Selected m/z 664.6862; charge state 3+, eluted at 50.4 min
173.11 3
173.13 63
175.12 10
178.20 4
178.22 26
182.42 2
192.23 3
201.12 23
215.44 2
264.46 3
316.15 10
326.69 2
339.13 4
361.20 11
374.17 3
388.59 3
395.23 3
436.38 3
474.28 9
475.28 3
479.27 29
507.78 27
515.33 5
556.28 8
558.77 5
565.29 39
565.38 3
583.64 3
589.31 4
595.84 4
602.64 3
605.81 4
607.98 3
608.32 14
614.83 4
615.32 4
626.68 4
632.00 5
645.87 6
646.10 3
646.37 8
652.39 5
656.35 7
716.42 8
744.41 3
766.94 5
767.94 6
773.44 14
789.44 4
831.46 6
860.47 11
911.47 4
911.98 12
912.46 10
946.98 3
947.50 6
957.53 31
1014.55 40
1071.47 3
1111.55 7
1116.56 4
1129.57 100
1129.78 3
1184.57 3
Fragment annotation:
  175.12 y1 +R
  515.33 y4 +VLQ
  652.39 y5 +H
  326.69 y5^2
  789.44 y6 +H
  395.23 y6^2
  645.87 y11^2
  766.94 y12^2 +K[GG]
  831.46 y13^2 +E
  911.47 y14^2 +C[Carbamidomethyl]
  607.98 y14^3
  946.98 y15^2 +A
  646.37 y11^2 13C
Assignment: VAC[Carbamidomethyl]EK[GG]TVSTLHHVLQR
ID confidence: very likely
Mods: carbamidomethylation on C3 and a diglycine remnant of ubiquitin on K5
Precursor mass error: -0.2 ppm
Source protein: Pyridoxal kinase (PDXK, O00764)
Location: 254-269
Species: Homo sapiens
Measured neutral mass: 1991.037 Da
Residues whose order the peaks leave open: T6-L10, V13-Q15

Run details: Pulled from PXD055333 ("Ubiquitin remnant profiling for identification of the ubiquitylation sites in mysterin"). The sample was taken from Homo sapiens. Sample details: strain: HEK293T; material: cells; genotype: mysterin wild type overexpression; extract: K-ε-GG ubiquitin remnant peptide enrichment. Proteins were proteolysed with trypsin. Acquired on Orbitrap Fusion Lumos with HCD.